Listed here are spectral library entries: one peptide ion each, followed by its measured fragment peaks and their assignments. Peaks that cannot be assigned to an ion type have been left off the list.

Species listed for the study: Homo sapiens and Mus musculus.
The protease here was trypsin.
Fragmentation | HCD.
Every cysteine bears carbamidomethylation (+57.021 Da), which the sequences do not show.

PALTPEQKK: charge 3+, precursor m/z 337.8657
129.102 100 y1-H2O+
130.086 35 y1-NH3+
141.102 50 a2+
147.113 54 y1+
169.097 70 b2+
193.624 22 y3-NH3++
275.209 18 y2+
282.181 39 b3+
306.676 16 y5-NH3++
315.184 47 y5++
355.162 15 PEQ internal
365.219 25 b4-H2O+
365.710 9 y6++
383.229 51 b4+
385.259 14 y3-H2O+
386.243 20 y3-NH3+
403.267 16 y3+
514.298 29 y4-H2O+
532.308 20 y4+
629.360 75 y5+
730.410 29 y6+
Certainty: high, 99%